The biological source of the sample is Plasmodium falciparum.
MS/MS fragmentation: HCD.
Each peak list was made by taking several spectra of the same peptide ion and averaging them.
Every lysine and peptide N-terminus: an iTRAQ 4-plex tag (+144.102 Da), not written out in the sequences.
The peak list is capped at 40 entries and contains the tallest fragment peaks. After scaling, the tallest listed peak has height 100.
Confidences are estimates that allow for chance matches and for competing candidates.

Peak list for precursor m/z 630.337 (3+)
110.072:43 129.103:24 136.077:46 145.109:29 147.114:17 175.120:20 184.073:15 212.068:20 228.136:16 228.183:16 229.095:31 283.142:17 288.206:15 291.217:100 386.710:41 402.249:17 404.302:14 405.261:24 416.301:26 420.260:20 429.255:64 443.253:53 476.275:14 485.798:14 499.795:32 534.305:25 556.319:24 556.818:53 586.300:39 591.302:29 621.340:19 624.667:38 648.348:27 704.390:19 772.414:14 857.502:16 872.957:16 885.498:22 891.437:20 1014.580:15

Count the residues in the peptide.
13 residues long.

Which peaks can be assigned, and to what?
mz,ion
291.217,y1 +K
420.260,y2 +E
534.305,y3 +N
648.348,y4 +N
891.437,y6 +NE
772.414,b5
386.710,b5++
885.498,b6 +L
443.253,b6++
499.795,b7++ +L
556.818,b8++ +N
621.340,b9++ +E
402.249,y2-H2O
857.502,a6
624.667,p-NH3+++
228.136,NL internal
229.095,NN internal
145.109,whole tag

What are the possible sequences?
IDRENLLNENNEK
ID confidence: 0.99